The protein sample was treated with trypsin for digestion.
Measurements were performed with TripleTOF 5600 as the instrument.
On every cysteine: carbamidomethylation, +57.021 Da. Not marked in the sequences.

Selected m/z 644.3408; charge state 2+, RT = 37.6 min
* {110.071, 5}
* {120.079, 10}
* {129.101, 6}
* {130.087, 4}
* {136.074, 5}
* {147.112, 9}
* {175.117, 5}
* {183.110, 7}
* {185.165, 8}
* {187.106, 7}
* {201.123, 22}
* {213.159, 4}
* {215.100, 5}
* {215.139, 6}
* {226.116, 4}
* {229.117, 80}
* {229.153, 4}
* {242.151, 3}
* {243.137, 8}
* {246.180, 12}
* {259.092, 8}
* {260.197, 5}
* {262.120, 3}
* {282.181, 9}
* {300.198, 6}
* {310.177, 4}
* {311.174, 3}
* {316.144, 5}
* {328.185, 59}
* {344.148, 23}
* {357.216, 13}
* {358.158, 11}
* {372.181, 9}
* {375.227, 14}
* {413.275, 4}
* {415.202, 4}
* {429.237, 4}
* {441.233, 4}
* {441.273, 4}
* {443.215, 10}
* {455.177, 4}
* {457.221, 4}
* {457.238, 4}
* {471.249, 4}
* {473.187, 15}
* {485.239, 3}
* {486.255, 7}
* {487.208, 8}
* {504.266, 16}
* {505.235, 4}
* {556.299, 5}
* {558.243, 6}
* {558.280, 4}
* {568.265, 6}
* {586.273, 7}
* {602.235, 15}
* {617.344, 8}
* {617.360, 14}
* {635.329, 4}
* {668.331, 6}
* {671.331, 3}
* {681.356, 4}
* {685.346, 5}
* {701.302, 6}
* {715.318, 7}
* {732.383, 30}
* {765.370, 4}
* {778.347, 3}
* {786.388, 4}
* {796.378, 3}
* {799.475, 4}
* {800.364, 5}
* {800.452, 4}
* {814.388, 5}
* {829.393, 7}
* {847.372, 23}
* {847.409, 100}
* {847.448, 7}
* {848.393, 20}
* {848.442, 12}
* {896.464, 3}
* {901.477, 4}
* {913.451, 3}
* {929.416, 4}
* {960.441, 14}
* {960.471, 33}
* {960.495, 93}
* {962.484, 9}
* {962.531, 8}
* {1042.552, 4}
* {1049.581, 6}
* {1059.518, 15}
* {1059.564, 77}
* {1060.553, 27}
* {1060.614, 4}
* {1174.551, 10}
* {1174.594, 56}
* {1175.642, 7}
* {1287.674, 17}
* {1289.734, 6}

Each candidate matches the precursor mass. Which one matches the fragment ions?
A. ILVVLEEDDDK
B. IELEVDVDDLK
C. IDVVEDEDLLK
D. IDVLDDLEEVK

IDVLDDLEEVK (D). Matched fragment ions of the b and y series: 2 for A, 6 for B, 12 for C and 16 for D.

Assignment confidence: 99%
Assigned peaks: y1 (147.11), y2 (246.18), y3 (375.23), y4 (504.27), y5 (617.34), y6 (732.38), y7 (847.41), y8 (960.50), y9 (1059.56), y10 (1174.59), b2 (229.12), b3 (328.19), b4 (441.27), b5 (556.30), b6 (671.33), b8 (913.45), y1-NH3 (130.09), y2-NH3 (229.15), y3-H2O (357.22), y4-H2O (486.26), y7-H2O (829.39), y7-H2O²⁺ (415.20), b3-H2O (310.18), a2 (201.12), a4 (413.28), precursor-H2O²⁺ (635.33), precursor (1287.67), internal-VL-CO (185.17), internal-VL (213.16), internal-LE-CO (215.14), internal-LE (243.14), internal-EE (259.09), internal-LDD (344.15), internal-LEE (372.18), internal-DVLD (443.22), internal-LEEV (471.25), internal-DDLE (473.19), internal-DLEE (487.21)